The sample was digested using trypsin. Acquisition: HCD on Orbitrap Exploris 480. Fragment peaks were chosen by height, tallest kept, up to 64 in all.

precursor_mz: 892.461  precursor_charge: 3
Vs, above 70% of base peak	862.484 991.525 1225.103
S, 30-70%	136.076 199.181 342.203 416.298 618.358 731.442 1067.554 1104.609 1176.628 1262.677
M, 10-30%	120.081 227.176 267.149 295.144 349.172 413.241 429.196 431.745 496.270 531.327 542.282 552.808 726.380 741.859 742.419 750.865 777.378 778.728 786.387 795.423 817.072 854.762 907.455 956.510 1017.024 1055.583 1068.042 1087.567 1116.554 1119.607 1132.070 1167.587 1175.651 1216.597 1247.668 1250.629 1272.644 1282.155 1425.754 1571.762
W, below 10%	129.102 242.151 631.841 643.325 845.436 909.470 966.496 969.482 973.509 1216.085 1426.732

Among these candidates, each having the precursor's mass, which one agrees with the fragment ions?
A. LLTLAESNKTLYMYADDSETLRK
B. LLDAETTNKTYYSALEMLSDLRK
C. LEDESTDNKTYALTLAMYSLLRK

Best fit: B

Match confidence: almost certain
Peak identities: y1-H2O at 129.10, immonium Y at 136.08, a2 at 199.18, b2 at 227.18, b3 at 342.20, b4 at 413.24, y3 at 416.30, int. LDAE at 429.20, y7++ at 431.75, y8++ at 496.27, y4 at 531.33, b5 at 542.28, y9++ at 552.81, y5 at 618.36, y11++ at 631.84, b6 at 643.33, y6 at 731.44, b13-H2O++ at 741.86, b13++ at 750.87, b14-H2O++ at 777.38, y20+++ at 778.73, b14++ at 786.39, y21+++ at 817.07, y14++ at 845.44, y22+++ at 854.76, y7 at 862.48, b16++ at 907.46, y15++ at 909.47, y16++ at 966.50, b9-NH3 at 969.48, y8-H2O at 973.51, y8 at 991.53, y17++ at 1017.02, y18++ at 1067.55, b10 at 1087.57, y9 at 1104.61, y19++ at 1132.07, y20++ at 1167.59, y10 at 1175.65, y21-H2O++ at 1216.09, y21-NH3++ at 1216.60, y21++ at 1225.10, b11 at 1250.63, y11 at 1262.68, y22-H2O++ at 1272.64, y12 at 1425.75, b14 at 1571.76